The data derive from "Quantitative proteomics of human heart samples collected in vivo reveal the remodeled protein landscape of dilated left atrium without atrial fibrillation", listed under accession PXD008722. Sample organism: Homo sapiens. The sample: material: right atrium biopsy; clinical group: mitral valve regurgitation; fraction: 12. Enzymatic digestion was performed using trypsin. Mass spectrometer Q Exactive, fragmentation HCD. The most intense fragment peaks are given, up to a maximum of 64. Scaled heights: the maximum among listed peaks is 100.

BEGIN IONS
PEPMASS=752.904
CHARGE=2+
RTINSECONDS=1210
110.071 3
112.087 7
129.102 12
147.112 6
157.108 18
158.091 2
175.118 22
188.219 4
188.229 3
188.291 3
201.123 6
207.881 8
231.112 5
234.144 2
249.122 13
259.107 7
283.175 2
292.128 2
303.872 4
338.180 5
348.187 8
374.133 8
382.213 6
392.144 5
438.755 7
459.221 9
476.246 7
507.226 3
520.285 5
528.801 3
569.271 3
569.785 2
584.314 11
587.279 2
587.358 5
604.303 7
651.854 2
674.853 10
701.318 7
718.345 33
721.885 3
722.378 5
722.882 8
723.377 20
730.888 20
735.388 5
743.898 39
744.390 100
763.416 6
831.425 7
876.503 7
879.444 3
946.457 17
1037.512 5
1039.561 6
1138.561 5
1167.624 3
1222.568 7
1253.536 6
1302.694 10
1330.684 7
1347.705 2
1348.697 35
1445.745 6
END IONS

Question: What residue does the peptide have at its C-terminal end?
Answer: It is arginine (R).

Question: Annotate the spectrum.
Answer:
- y1+, 175.118
- y2+, 338.180
- y6+, 879.444
- y8+, 1037.512
- y9+, 1138.561
- y9++, 569.785
- y11+, 1348.697
- y11++, 674.853
- b7+, 763.416
- b7++, 382.213
- b8+, 876.503
- b8++, 438.755
- b9+, 1039.561
- b9++, 520.285
- b10+, 1167.624
- b10++, 584.314
- b11+, 1330.684
- y1-H2O+, 157.108
- y1-NH3+, 158.091
- a11+, 1302.694
- precursor-H2O++, 743.898
- precursor-NH3++, 744.390
- int(YQ), 292.128
- immonium H, 110.071
- immonium R-NH3, 112.087

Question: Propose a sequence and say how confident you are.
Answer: RPITGTHLYQYR (0.99)

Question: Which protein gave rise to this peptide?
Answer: StAR-related lipid transfer protein 7, mitochondrial (STARD7, Q9NQZ5), residues 155 to 166.

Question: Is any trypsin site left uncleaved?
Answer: None were missed.